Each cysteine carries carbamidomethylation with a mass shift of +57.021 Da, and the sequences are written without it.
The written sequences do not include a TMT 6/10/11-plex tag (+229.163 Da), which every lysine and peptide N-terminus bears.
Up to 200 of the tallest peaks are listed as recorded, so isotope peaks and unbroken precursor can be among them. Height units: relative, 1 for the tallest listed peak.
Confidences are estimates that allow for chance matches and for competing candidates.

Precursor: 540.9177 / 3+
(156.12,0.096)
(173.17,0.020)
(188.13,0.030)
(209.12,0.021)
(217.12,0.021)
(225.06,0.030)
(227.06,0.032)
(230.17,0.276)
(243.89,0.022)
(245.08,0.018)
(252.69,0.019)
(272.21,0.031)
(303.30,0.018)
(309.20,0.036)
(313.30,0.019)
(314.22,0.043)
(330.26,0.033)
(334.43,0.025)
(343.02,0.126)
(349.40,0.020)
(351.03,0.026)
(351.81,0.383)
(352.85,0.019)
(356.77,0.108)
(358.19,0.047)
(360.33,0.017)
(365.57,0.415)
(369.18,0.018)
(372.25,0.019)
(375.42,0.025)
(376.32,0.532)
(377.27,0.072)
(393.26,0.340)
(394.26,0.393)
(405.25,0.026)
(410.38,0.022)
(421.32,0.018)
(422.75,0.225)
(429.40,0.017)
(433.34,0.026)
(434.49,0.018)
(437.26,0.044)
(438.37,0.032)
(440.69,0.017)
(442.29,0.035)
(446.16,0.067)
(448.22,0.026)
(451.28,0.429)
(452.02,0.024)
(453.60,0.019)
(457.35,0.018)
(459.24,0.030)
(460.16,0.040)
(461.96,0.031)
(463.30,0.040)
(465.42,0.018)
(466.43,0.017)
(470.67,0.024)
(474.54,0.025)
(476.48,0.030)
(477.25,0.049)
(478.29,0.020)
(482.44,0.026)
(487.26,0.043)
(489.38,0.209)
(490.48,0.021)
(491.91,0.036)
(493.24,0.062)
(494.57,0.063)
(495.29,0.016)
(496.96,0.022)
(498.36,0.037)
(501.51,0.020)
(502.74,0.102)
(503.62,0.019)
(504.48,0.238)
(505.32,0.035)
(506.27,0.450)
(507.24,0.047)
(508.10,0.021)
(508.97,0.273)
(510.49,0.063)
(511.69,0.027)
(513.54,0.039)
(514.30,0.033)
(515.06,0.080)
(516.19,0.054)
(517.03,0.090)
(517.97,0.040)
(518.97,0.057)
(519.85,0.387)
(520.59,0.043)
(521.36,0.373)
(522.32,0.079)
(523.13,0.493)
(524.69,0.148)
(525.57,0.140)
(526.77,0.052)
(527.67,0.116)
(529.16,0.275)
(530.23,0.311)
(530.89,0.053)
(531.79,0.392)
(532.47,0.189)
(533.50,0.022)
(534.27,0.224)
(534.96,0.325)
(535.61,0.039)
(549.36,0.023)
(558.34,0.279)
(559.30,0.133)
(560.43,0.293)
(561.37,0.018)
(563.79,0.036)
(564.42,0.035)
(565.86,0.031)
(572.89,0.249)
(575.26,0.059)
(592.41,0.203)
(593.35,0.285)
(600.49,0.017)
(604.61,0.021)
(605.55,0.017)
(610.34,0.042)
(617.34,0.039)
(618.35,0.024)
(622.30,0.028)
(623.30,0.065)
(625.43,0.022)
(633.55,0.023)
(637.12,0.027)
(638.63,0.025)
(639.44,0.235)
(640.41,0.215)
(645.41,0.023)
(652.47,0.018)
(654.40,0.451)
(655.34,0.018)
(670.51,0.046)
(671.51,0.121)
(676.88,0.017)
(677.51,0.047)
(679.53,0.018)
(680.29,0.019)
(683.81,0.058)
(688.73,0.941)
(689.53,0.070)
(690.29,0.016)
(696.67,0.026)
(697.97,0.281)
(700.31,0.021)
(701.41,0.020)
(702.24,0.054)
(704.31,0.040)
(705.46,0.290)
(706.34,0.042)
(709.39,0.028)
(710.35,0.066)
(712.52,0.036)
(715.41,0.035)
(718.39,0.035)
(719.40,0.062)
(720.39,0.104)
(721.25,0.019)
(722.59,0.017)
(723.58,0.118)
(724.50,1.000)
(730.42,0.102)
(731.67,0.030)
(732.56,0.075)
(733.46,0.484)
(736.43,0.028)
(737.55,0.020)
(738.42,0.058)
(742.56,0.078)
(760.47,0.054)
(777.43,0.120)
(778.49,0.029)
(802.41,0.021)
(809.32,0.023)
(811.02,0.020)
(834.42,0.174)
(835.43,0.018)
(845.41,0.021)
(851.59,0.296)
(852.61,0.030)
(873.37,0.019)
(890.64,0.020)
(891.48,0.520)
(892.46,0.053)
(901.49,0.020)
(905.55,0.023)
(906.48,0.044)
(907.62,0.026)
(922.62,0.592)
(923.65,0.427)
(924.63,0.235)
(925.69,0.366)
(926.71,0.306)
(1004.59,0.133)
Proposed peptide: FESHGGGWGYSAH (very strong, 99%)
Modifications: only the fixed ones | Formula: C71[13C]4H98N19[15N]O21 | Explained intensity: 30% | Backbone bonds with an ion: 11 of 12 | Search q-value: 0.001 | Measured neutral mass: 1619.731 Da | Termini: one end was not made by the enzyme
Fragment ions: y1 (156.12), y2 (227.06), y3 (314.22), y4 (477.25), y5 (534.27), y6 (720.39), y7 (777.43), y8 (834.42), y9 (891.48), y10++ (515.06), y11++ (558.34), b2 (506.27), b3 (593.35), b4 (730.42), b5++ (394.26), b6++ (422.75), b7++ (451.28), b9++ (572.89), b10++ (654.40), b11++ (697.97), b12++ (733.46), b12-H2O++ (724.50), precursor-H2O+++ (534.96), b2 isotope (507.24), y6 isotope (721.25), y7 isotope (778.49), y8 isotope (835.43), y9 isotope (892.46)

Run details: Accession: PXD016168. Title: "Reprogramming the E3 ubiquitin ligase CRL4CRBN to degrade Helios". The sample was prepared from Homo sapiens. Experimental condition: run type: fraction series; strain: Jurkat; material: cells; health: T-cell acute lymphoblastic leukemia cell line; time: 4 hours; tmt channels: vehicle (DMSO) x3, ALV1 1 µM, ALV2 1 µM; fraction: 18. The proteins underwent trypsin digestion. Setup: Orbitrap Fusion Lumos, CID. Fragment masses are of low resolution, good to about 0.5 m/z.